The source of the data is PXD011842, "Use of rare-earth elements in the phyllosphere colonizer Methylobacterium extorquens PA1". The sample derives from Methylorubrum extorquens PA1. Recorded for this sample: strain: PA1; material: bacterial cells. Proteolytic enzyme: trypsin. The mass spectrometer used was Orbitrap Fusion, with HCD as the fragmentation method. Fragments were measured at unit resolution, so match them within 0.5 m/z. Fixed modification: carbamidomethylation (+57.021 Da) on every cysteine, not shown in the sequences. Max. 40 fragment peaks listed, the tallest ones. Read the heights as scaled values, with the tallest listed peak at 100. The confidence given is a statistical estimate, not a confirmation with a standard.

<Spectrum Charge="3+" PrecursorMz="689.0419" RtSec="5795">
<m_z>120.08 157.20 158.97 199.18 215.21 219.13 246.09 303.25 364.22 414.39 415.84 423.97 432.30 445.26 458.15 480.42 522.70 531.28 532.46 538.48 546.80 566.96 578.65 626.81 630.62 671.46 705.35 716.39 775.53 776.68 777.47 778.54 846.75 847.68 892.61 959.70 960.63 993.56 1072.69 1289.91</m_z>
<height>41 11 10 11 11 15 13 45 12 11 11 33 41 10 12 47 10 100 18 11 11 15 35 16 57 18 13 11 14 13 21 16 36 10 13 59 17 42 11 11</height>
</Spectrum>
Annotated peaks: immonium F at 120.08, y1-H2O+ at 157.20, y2+ at 246.09, y3+ at 303.25, y4-H2O+ at 414.39, b8++ at 423.97, y4+ at 432.30, b4-NH3+ at 445.26, b9++ at 480.42, y5+ at 531.28, y5+ iso1 at 532.46, b11-H2O++ at 578.65, y6+ at 630.62, b7+ at 775.53, y7+ at 777.47, b8+ at 846.75, b8+ iso1 at 847.68, y8+ at 892.61, b9+ at 959.70, b9+ iso1 at 960.63, y9+ at 993.56, b10+ at 1072.69
Candidates:
1) LNHPEAIALITDFVVEGAR (0.99)
PTMs: none; Theoretical neutral mass: 2064.1004 Da; Precursor mass error: +1.7 ppm; Matched intensity: 75%; Bond coverage: 11 of 18; Order not fixed by the main ion series: L1-I7, A18-R19